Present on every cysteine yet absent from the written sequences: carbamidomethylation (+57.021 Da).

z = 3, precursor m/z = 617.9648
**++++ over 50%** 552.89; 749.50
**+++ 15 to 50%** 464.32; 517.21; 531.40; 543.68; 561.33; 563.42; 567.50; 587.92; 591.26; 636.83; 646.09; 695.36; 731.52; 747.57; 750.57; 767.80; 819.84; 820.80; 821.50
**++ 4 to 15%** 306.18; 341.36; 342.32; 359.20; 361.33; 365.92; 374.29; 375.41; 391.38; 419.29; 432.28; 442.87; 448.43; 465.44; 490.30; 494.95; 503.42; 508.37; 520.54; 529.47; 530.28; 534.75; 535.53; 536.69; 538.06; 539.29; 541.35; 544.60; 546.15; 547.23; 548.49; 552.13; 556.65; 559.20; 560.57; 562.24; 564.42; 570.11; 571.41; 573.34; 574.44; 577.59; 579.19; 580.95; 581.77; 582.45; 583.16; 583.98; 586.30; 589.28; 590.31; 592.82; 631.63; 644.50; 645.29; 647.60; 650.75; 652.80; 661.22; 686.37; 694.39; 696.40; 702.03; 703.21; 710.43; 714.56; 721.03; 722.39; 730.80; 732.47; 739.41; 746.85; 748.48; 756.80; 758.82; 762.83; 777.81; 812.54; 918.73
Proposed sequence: VFVSEEGAEREEMLQV, probability 90%
Modified residues: none | Monoisotopic mass: 1850.8720 Da | Error: +0.3 ppm | Protein: Gelsolin (GSN, O93510) | Peptide ends: one end was not made by the enzyme | Order taken from the database: V1-E5, E6-A8, E9-E12, L14-V16
Peaks accounted for:
y3	359.20
y4	490.30
y8(2+)	517.21
y11(2+)	646.09
b13(2+)	747.57
b10-H2O(2+) or y9-H2O(2+)	543.68
y9(2+) or b10(2+)	552.89

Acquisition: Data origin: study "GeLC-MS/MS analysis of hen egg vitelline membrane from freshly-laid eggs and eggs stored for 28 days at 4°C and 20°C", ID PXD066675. The origin of the sample is Gallus gallus. The sample: strain: Lohmann Tradition laying hens; material: egg vitelline membrane; time: 28 days storage; treatment: storage at 20 °C. For digestion, trypsin was used. Spectra were acquired on LTQ Orbitrap Velos. Expect fragment mass errors of up to 0.5 m/z.